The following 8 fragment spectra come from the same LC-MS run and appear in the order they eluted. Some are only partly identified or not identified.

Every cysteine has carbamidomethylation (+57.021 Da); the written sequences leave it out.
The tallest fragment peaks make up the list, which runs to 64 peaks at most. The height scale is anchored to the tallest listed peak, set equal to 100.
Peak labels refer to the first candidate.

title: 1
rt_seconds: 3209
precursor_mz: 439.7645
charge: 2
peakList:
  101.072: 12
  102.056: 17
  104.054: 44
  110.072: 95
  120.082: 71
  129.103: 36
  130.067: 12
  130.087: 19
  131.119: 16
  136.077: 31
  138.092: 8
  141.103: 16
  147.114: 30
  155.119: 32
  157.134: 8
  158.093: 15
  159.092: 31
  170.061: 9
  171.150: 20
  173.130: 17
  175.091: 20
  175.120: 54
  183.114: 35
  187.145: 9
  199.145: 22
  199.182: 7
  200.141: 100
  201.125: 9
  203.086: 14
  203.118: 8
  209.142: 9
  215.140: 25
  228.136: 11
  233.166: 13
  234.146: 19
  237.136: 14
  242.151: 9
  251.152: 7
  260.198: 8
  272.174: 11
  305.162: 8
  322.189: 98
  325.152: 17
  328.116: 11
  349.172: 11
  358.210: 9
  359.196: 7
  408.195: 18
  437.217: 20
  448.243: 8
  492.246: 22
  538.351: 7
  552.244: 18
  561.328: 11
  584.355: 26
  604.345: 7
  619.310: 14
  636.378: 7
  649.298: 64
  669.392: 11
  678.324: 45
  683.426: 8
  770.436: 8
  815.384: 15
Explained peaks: none made
Sequences that fit: none found

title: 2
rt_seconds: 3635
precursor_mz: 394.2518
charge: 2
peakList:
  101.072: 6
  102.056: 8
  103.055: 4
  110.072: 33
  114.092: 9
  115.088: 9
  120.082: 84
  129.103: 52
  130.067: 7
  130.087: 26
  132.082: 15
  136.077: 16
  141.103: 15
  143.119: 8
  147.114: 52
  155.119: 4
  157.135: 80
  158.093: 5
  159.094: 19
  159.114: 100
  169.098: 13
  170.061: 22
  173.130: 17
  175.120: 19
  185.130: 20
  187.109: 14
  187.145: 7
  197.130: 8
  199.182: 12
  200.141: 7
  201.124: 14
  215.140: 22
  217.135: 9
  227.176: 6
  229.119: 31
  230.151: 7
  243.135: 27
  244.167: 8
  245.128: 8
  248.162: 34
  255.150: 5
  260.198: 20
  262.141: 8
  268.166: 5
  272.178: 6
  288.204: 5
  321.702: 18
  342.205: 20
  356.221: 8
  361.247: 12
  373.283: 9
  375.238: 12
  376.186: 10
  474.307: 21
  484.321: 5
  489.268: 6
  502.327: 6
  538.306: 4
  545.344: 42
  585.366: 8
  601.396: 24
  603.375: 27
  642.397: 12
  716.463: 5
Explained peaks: 102.056 (imm E), 129.103 (y1-H2O), 130.087 (y1-NH3), 147.114 (y1), 157.135 (a2), 185.130 (b2), 230.151 (y2-H2O), 248.162 (y2), 356.221 (int(LEL)), 361.247 (y3), 585.366 (y5-H2O), 603.375 (y5), 716.463 (y6)
Sequences that fit:
#1 ALELITK (0.50)
#2 ALELLTK (0.25)
Leucine and isoleucine cannot be told apart here.

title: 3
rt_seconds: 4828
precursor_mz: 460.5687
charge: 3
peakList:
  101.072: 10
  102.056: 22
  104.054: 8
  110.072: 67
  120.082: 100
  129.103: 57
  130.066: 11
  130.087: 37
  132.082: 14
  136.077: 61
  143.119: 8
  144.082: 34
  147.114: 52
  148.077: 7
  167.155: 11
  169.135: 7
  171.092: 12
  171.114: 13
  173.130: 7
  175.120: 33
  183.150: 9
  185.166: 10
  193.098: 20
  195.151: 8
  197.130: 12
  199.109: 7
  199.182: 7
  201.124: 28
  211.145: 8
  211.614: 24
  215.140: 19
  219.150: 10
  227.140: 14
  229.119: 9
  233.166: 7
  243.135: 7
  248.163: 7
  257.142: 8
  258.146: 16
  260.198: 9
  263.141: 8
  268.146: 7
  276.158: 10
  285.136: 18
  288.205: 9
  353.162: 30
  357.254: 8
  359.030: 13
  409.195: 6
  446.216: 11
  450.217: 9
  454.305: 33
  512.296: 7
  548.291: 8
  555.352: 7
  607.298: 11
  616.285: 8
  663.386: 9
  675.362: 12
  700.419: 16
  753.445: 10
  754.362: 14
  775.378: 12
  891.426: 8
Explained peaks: 102.056 (imm E), 110.072 (imm H), 120.082 (imm F), 129.103 (y1-H2O), 130.066 (y2-NH3++), 130.087 (y1-NH3), 147.114 (y1), 201.124 (a2), 229.119 (b2), 258.146 (y2-H2O), 276.158 (y2), 446.216 (y7++), 607.298 (y5), 754.362 (y6), 891.426 (y7)
Sequences that fit:
#1 VELFHFTTEEK (0.95)
Error: +5.3 ppm | Bond coverage: 6 of 10 | Protein: serine--tRNA ligase (CAALFM_C600390WA, Q59RK3)

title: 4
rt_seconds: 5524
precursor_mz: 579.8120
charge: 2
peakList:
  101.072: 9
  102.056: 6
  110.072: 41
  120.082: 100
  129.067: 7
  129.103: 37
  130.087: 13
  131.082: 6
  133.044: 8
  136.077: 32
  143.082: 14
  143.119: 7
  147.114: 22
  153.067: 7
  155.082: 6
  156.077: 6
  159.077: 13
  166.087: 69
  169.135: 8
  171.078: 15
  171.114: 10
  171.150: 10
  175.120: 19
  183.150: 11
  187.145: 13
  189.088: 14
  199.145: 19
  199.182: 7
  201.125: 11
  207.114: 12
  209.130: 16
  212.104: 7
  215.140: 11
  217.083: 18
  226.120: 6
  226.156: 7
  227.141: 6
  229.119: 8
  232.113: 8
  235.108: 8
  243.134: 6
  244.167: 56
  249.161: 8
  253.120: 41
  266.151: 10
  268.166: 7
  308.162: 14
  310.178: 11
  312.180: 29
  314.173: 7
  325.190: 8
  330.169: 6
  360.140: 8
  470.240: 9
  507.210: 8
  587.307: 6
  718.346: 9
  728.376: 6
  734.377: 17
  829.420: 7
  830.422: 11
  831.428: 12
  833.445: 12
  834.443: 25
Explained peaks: none made
Sequences that fit: unknown

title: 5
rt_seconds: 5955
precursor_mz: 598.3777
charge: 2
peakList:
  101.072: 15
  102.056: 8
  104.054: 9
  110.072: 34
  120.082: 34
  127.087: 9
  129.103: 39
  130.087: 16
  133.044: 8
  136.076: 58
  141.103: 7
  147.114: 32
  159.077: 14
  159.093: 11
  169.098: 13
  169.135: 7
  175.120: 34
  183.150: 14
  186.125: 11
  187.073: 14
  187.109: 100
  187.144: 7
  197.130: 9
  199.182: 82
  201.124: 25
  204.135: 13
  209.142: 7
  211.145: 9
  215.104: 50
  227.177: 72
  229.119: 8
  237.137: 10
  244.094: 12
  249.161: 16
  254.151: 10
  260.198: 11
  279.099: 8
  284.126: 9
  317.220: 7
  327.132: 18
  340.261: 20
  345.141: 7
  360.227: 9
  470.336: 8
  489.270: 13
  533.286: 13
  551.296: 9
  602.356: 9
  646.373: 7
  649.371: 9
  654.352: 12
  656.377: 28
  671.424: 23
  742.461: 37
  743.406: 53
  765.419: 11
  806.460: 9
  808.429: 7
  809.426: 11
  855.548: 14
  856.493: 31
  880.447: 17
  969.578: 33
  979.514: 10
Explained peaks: 102.056 (imm E), 175.120 (y1), 199.182 (a2), 227.177 (b2), 254.151 (int(PVG)), 340.261 (b3), 656.377 (y6), 743.406 (y7), 856.493 (y8), 969.578 (y9)
Sequences that fit:
#1 LILISPVGVER (0.85)
Error: +6.0 ppm | Bond coverage: 5 of 10 | Protein: AB hydrolase-1 domain-containing protein (CAALFM_C704090CA, A0A1D8PRJ0)
Another precursor seems to contribute: DVVDYIENVK (2+), giving 147.114 (y1), 215.104 (b2), 360.227 (y3), 489.270 (y4), 602.356 (y5), 765.419 (y6), 880.447 (y7), 979.514 (y8)

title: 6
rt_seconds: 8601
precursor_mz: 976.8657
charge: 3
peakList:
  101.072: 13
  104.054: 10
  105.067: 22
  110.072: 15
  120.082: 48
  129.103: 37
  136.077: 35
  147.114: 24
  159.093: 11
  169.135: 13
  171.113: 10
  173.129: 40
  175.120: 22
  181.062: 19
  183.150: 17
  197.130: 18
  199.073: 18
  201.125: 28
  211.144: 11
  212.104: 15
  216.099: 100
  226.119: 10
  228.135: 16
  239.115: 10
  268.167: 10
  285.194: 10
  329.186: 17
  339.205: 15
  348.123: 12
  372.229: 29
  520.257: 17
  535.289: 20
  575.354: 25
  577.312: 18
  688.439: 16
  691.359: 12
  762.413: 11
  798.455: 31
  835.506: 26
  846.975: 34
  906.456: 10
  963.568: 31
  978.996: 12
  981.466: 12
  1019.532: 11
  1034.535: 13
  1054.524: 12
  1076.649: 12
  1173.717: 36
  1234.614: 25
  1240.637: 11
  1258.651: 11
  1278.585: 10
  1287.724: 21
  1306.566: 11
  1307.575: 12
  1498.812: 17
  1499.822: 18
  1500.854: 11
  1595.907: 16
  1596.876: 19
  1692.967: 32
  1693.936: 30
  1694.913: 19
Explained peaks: none made
Sequences that fit: not identified

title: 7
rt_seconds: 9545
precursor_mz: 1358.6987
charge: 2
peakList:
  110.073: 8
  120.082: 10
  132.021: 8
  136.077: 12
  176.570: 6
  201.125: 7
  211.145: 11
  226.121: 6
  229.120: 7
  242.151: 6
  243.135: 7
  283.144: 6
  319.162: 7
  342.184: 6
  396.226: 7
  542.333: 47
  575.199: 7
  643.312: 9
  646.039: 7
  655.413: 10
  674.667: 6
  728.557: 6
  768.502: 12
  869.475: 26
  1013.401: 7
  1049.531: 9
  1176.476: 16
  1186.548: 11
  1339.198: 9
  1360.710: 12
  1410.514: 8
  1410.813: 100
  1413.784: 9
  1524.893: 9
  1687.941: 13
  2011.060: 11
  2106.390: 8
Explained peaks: none made
Sequences that fit: no reliable match

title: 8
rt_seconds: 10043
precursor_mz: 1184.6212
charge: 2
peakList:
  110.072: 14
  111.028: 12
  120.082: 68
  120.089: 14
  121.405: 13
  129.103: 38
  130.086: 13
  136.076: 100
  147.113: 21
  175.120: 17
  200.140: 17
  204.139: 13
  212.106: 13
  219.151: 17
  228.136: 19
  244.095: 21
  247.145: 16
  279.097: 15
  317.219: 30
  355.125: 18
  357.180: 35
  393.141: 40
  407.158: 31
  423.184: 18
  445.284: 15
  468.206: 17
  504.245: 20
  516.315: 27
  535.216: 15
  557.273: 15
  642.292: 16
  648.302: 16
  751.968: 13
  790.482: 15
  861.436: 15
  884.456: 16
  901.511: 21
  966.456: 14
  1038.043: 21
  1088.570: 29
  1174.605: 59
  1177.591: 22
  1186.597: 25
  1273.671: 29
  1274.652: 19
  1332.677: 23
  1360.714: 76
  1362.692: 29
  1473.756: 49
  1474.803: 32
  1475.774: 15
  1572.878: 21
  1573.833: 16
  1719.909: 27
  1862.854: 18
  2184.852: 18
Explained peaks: none made
Sequences that fit: unknown

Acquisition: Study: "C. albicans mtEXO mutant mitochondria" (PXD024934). The biological material was derived from Candida albicans. The proteins had been digested by trypsin. How were the spectra acquired? On LTQ Orbitrap Elite, using HCD.